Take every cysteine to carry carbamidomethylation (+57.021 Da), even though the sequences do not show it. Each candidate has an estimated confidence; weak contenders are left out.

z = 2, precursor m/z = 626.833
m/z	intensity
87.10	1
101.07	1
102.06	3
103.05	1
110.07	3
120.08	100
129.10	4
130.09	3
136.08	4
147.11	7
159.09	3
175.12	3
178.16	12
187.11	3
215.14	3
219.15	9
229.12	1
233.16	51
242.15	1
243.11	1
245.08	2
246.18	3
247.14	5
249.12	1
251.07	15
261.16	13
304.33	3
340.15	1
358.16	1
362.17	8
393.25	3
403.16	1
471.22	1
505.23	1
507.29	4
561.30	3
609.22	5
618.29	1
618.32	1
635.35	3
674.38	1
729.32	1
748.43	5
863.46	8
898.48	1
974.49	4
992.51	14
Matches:
1) FLEDLQNFVK - 0.99
Modified residues: none
Elemental formula: C59H89N13O17
Monoisotopic mass: 1251.6499 Da
Matched intensity: 76%
Backbone bonds with an ion: 8 of 9
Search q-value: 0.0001
Order not fixed by the main ion series: F1-L2
Peaks accounted for: 101.07 [Imm-Q], 102.06 [Imm-E], 120.08 [Imm-F], 129.10 [y1-18], 130.09 [y1-17], 147.11 [y1], 219.15 [int(FV-28)], 229.12 [int(DL)], 233.16 [a2], 242.15 [int(LQ)], 243.11 [int(QN)], 245.08 [int(ED)], 246.18 [y2], 247.14 [int(FV)], 261.16 [b2], 340.15 [int(LED-18)], 358.16 [int(LED)], 393.25 [y3], 505.23 [b4], 507.29 [y4], 635.35 [y5], 748.43 [y6], 863.46 [y7], 974.49 [y8-18], 992.51 [y8]

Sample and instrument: Digestion was done with trypsin. Data acquired on Q Exactive.